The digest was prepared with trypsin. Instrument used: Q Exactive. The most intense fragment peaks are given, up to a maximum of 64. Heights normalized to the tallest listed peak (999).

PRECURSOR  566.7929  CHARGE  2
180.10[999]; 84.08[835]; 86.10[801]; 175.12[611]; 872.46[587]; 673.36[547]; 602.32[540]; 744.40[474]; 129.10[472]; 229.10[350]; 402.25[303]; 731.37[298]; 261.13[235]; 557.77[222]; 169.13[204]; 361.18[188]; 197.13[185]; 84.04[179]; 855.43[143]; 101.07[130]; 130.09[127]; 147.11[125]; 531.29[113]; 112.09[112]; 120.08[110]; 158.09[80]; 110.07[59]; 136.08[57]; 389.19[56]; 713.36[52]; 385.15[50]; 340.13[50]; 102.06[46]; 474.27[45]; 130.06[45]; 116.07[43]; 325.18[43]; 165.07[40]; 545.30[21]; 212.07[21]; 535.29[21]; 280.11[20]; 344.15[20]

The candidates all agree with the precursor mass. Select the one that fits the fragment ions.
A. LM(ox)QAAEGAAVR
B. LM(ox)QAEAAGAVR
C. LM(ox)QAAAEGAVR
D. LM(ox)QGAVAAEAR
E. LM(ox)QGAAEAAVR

Select C (LM(ox)QAAAEGAVR).

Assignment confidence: firm
What each peak is: imm(E-H2O) 84.04, imm(L/I) 86.10, imm(Q) 101.07, imm(E) 102.06, imm(R-NH3) 112.09, y1-NH3 158.09, y1 175.12, b2-CH4SO 197.13, b2 261.13, b3-CH4SO 325.18, b3 389.19, y4 402.25, y5 531.29, y6 602.32, y7 673.36, y8 744.40, y9-NH3 855.43, y9 872.46